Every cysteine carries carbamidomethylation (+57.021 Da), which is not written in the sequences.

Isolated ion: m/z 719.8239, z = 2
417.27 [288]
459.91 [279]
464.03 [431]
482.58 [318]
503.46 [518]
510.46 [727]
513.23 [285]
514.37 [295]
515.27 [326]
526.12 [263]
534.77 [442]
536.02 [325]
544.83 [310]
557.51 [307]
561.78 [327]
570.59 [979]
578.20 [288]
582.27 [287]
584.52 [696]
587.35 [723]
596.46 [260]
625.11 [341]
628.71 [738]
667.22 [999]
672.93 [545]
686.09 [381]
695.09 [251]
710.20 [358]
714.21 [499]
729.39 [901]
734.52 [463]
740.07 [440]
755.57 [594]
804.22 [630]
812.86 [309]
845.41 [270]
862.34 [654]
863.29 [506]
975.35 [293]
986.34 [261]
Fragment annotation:
464.03  b5
582.27  y11 2+
734.52  y6
845.41  y8-NH3
862.34  y8
975.35  y9
Putative IDs:
  SMGSTLGACGDINR (confidence 0.90)
Modifications: only the fixed ones
Formula: C55H95N19O22S2
Precursor error: -0.6 ppm
Cleavages seen: 4 of 13
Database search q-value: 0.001
Protein: Sulfite reductase [ferredoxin] (Tery_3544, Q10YP3)
Protein positions: 134-147
Measured neutral mass: 1437.633 Da
Residues the ladder does not order: S1-G3, S4-T5, G7-A8, C9-R14

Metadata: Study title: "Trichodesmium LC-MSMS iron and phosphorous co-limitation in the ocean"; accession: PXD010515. Sample organism: Trichodesmium erythraeum IMS101. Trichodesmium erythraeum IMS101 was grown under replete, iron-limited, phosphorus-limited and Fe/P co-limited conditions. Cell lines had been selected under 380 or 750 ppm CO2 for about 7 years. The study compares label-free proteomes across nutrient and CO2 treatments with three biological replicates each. Sample details: strain: IMS101. Digestion: trypsin. What were the spectra measured on? Orbitrap Fusion. MS2 resolution: low (0.5 m/z tolerance).